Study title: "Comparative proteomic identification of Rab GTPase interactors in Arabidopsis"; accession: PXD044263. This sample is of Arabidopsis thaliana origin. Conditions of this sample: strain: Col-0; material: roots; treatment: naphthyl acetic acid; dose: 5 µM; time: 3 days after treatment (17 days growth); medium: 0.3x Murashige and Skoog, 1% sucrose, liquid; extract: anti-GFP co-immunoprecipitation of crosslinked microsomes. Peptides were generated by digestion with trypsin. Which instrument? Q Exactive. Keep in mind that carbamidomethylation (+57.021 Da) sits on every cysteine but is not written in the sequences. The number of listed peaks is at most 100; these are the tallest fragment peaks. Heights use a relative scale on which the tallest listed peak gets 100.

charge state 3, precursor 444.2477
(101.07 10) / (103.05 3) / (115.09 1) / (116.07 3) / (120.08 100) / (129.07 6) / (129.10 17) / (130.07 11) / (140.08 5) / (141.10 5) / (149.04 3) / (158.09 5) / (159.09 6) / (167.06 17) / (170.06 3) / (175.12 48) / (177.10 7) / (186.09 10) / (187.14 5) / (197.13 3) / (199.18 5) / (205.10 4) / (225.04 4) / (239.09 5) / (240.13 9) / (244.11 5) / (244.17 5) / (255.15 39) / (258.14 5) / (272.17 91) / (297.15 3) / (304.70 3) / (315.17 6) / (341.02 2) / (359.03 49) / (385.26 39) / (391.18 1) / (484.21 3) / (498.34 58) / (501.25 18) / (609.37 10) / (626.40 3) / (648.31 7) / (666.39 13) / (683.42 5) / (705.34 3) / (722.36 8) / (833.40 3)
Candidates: {"KEWGFGQLIPR": 0.99}
Elemental formula: C63H95N17O15; Precursor error: +1.4 ppm; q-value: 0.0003; Precursor neutral mass: 1329.721 Da; Residues the ladder does not order: K1-E2, W3-G4
What each peak is:
120.08: immonium F
272.17: y2
498.34: y4
175.12: y1
385.26: y3
255.15: y2-NH3
501.25: b4
666.39: y6-NH3
101.07: immonium Q
186.09: internal GQ
609.37: y5-NH3
240.13: b2-H2O
648.31: b5
177.10: internal GF-CO
159.09: immonium W
258.14: b2
244.11: internal WG
683.42: y6
158.09: y1-NH3
205.10: internal GF
833.40: b7
484.21: b4-NH3
626.40: y5
705.34: b6
391.18: internal WGF